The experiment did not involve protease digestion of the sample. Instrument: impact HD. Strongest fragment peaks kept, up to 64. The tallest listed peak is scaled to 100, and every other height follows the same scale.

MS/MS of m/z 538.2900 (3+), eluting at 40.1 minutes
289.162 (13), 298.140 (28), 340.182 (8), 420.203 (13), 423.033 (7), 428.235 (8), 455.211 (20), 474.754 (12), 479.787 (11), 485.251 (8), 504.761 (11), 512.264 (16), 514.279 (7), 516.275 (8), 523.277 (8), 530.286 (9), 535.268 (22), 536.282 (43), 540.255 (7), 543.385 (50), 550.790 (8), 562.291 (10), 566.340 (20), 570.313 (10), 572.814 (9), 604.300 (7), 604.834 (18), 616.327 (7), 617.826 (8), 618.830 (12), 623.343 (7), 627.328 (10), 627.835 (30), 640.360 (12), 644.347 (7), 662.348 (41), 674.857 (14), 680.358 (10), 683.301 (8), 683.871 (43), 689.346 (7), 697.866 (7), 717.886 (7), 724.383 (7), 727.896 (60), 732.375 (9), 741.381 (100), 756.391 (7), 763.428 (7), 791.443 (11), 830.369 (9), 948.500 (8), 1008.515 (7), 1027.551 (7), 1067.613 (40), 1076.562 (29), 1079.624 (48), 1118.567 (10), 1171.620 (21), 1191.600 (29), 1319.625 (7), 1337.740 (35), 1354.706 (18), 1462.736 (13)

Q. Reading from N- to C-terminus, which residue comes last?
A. That is leucine or isoleucine (L/I).

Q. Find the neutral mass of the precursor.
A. The neutral mass is 1611.848 Da, from (m/z − 1.00728) × 3.

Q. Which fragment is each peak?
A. 627.84 -> y11 2+; 727.90 -> y13 2+ +SL; 1027.55 -> b10; 514.28 -> b10 2+; 627.33 -> b12 2+ +PE; 683.87 -> b13 2+ +L; 741.38 -> b14 2+ +D; 618.83 -> y11-H2O 2+; 674.86 -> b13-H2O 2+; 732.38 -> b14-H2O 2+; 455.21 -> int PELD

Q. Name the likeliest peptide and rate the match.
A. SASLGTRKPEPELDL
ID confidence: high, 99%
Close rivals: nothing close

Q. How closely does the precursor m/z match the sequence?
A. theoretical_mz=538.2895; error=+0.8 ppm.